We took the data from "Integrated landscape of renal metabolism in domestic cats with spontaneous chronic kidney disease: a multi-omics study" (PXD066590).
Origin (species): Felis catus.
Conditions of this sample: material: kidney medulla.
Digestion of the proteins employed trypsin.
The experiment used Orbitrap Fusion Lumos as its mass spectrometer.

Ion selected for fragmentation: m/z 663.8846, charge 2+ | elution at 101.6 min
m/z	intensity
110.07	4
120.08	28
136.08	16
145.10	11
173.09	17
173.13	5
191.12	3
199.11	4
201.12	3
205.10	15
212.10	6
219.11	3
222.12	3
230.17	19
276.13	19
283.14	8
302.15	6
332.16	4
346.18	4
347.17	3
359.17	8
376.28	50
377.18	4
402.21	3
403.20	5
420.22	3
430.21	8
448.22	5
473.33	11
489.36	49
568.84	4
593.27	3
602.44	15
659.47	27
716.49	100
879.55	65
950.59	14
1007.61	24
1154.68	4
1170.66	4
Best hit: TAFGAYGGLLK[TMT6plex]
Estimated confidence: high
Elemental formula: C60[13C]4H100N13[15N]O16
Explained intensity: 89%
Protein match: Acetyl-CoA acyltransferase 2 (ACAA2, A0ABI7Y556)
Species: Felis catus
Marked peaks:
110.07	4	unknown
120.08	28	immonium F
136.08	16	immonium Y
145.10	11	a2
173.09	17	b2
173.13	5	unknown
191.12	3	int. AF-CO
199.11	4	unknown
201.12	3	unknown
205.10	15	int. FG
212.10	6	unknown
219.11	3	int. AF
222.12	3	unknown
230.17	19	cleaved tag
276.13	19	int. AFG
283.14	8	unknown
302.15	6	b3-H2O
332.16	4	unknown
346.18	4	unknown
347.17	3	int. AFGA
359.17	8	b4-H2O
376.28	50	y1
377.18	4	b4
402.21	3	unknown
403.20	5	unknown
420.22	3	a5
430.21	8	b5-H2O
448.22	5	b5
473.33	11	unknown
489.36	49	y2
568.84	4	unknown
593.27	3	b6-H2O
602.44	15	y3
659.47	27	y4
716.49	100	y5
879.55	65	y6
950.59	14	y7
1007.61	24	y8
1154.68	4	y9
1170.66	4	unknown